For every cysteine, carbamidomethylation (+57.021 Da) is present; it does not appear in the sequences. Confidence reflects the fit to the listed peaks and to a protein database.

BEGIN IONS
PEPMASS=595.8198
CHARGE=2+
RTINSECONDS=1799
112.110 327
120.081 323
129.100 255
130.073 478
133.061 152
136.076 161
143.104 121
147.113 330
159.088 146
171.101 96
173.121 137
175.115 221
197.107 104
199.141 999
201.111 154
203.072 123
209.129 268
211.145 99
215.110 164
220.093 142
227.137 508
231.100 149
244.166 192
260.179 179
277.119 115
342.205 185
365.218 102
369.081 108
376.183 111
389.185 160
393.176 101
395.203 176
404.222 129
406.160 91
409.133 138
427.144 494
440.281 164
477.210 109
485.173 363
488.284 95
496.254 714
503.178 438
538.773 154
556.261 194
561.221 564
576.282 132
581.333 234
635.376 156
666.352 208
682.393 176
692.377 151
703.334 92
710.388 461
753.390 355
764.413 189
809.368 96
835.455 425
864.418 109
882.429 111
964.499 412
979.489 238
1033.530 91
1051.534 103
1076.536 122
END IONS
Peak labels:
  147.113 y1
  635.376 y5
  764.413 y6
  835.455 y7
  964.499 y8
  1051.534 y9
  227.137 b2
  556.261 b5
  703.334 b6
  1033.530 y9-H2O
  209.129 b2-H2O
  112.110 a1
  199.141 a2
  376.183 internal-FEV
  406.160 internal-EFE
  120.081 imm(F)
Leading candidate: [Delta:H(2)C(2)]-LSEAEFEVLK (confidence 0.80)
Neutral mass: 1189.625 Da

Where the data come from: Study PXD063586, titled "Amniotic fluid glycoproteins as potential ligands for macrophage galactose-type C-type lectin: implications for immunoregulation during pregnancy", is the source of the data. The sample originates from Homo sapiens. Experimental condition: material: amniotic fluid. The proteins underwent trypsin digestion. Tandem mass spectra were obtained on Orbitrap Exploris 480.